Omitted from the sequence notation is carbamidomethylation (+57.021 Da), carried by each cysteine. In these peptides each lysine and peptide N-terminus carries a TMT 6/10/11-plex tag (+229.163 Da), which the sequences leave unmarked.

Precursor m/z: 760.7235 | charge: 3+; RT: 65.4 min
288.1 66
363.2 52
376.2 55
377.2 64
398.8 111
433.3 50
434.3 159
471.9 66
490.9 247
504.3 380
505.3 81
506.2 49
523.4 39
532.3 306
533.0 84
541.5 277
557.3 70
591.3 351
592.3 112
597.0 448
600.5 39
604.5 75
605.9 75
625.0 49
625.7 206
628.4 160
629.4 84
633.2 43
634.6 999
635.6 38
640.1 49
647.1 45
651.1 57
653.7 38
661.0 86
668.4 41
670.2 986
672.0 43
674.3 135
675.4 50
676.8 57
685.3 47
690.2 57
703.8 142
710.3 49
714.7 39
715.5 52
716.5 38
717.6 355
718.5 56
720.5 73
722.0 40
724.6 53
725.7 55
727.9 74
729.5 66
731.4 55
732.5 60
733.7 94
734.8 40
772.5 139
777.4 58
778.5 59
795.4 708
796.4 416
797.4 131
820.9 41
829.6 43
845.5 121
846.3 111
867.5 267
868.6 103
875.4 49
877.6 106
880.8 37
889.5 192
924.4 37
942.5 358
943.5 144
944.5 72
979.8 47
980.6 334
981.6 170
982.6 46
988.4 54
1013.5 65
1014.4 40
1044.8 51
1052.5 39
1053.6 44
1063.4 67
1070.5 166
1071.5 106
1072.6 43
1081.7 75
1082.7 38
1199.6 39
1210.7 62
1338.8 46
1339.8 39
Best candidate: LVDAPAALTEGAFGM[Oxidation]SPTMR, 0.99
Theoretical neutral mass: 2279.1493 Da; Error: -0.3 ppm; Bonds covered: 11 of 19; Protein's organism: Pelagomonas calceolata; Observed mass: 2279.149 Da; Order not fixed by the main ion series: L1-D3, P5-A7, G14-M15, P17-R20
Matched peaks:
m/z 504.3: y4
m/z 591.3: y5
m/z 795.4: y7
m/z 942.5: y8
m/z 1013.5: y9
m/z 1070.5: y10
m/z 1199.6: y11
m/z 557.3: b3
m/z 628.4: b4
m/z 867.5: b7
m/z 434.3: b7(2+)
m/z 980.6: b8
m/z 490.9: b8(2+)
m/z 1081.7: b9
m/z 541.5: b9(2+)
m/z 1210.7: b10
m/z 605.9: b10(2+)
m/z 634.6: b11(2+)
m/z 1338.8: b12
m/z 670.2: b12(2+)
m/z 845.5: b15(2+)
m/z 924.4: y8-18
m/z 1052.5: y10-18
m/z 597.0: b10-18(2+)
m/z 661.0: b12-18(2+)
m/z 505.3: y4+i
m/z 592.3: y5+i
m/z 629.4: b4+i
m/z 868.6: b7+i
m/z 943.5: y8+i
m/z 981.6: b8+i
m/z 1014.4: y9+i
m/z 1071.5: y10+i
m/z 1082.7: b9+i
m/z 1339.8: b12+i

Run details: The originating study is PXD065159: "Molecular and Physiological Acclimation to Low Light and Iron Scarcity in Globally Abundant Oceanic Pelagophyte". The sample originates from Pelagomonas calceolata. Sample conditions: strain: CCMP1756; material: cells; medium: Aquil synthetic seawater; mixed conditions: iron replete, deplete and resupply at high and low light, day and night, plus pooled reference; fraction: 4. The proteins were cleaved with trypsin. Instrument: LTQ Orbitrap Velos; fragmentation: CID. Fragment masses are of low resolution, good to about 0.5 m/z.